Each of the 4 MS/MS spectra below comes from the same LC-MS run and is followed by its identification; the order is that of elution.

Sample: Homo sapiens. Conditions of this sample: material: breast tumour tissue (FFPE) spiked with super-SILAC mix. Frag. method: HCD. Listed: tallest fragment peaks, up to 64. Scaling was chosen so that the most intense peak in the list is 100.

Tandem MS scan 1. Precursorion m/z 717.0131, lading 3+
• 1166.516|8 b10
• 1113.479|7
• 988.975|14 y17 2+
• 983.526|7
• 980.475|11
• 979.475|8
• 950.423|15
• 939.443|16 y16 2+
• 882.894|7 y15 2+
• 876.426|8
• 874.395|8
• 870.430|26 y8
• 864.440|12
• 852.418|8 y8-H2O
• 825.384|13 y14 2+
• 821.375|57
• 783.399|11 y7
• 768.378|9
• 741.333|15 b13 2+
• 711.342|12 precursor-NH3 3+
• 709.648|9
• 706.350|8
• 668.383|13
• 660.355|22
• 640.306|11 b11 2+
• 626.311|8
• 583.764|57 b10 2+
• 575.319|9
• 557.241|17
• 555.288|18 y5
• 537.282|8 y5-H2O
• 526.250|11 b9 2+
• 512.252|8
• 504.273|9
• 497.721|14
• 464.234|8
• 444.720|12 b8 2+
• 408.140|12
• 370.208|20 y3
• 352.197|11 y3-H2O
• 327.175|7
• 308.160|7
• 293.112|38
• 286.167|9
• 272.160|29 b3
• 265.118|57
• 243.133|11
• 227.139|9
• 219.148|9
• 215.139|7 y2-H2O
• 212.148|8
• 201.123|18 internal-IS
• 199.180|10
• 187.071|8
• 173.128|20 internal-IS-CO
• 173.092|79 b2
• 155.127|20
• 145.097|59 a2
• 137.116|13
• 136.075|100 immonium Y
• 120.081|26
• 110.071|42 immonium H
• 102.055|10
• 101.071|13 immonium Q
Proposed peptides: {"TAVIDHHNYDISDLGQHTL": "99%"}
Backbone bonds with an ion: 12 of 18
Order taken from the database: T1-A2, H6-N8, G15-Q16, H17-L19

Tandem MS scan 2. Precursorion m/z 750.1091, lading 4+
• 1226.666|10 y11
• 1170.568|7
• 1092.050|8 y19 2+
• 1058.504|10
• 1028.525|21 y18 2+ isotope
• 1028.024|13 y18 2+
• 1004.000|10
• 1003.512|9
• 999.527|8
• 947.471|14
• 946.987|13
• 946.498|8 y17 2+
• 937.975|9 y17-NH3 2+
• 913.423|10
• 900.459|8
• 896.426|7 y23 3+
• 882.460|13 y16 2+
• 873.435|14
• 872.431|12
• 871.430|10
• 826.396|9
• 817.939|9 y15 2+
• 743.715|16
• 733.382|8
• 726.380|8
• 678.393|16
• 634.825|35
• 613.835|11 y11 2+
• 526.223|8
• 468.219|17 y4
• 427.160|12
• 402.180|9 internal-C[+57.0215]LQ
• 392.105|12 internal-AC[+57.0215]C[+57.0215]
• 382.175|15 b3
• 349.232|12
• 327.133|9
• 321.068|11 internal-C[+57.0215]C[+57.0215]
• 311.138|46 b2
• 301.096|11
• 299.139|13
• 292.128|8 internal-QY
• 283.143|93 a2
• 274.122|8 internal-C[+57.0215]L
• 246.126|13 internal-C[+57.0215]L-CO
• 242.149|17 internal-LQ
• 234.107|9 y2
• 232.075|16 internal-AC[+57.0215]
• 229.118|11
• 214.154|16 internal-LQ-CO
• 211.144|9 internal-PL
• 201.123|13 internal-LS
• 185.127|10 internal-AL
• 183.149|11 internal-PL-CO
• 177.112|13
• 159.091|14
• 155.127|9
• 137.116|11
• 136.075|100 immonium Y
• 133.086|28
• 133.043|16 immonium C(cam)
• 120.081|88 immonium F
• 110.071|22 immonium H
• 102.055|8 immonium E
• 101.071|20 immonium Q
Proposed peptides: {"FYAC[+57.0215]C[+57.0215]LQYQEALSHPLALHLNPHTN": "90%"}
Backbone bonds with an ion: 10 of 24
Order taken from the database: F1-Y2, C4-L6, A11-H14, P15-N21, P22-H23, T24-N25

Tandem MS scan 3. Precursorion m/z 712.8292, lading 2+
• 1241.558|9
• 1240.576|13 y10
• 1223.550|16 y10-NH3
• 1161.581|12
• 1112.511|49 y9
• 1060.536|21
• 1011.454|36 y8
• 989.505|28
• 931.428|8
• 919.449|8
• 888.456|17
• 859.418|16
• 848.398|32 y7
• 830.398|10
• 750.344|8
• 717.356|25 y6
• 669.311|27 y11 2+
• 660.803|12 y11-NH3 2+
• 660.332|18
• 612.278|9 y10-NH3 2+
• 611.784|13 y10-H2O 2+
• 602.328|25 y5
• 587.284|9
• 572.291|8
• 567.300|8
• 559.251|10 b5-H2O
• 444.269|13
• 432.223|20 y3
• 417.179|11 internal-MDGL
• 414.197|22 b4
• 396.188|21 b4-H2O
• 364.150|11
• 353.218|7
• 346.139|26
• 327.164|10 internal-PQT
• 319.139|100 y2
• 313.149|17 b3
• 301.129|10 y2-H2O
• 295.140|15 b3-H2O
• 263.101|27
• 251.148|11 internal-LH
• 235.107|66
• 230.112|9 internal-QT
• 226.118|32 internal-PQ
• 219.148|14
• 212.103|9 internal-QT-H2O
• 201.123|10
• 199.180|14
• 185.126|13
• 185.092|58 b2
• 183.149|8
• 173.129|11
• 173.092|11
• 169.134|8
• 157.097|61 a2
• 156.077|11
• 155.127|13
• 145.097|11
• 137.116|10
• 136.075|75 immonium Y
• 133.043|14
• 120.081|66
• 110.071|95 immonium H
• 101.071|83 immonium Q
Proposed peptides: {"SPQTYMDGLLHY": "99%"}
Backbone bonds with an ion: 9 of 11
Order taken from the database: G8-L9, H11-Y12

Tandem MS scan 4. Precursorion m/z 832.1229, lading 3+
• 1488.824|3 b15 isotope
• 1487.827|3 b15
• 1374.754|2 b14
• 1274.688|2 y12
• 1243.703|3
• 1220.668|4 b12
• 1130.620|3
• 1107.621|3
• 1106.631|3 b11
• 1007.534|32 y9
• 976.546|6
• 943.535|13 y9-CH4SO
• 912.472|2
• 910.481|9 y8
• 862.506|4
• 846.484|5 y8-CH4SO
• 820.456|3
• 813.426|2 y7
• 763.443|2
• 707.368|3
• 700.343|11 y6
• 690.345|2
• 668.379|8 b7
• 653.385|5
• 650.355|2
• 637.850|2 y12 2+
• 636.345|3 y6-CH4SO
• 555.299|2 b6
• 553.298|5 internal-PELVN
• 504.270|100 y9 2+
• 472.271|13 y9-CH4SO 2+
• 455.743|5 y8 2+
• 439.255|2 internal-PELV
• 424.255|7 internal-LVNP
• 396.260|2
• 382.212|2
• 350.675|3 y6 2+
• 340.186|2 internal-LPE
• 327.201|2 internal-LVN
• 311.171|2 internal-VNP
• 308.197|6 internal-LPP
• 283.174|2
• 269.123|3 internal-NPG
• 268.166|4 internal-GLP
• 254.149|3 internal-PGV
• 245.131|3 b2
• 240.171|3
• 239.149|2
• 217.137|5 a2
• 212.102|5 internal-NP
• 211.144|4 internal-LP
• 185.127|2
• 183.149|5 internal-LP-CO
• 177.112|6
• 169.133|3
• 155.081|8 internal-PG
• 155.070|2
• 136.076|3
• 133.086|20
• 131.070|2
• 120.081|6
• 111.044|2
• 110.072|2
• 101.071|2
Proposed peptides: {"IMPGVGLPELVNPGLPPLPSM[+15.9949]PPR": "90%"}
Backbone bonds with an ion: 10 of 23
Order taken from the database: I1-M2, P3-G6, P8-V11, P13-G14, P19-R24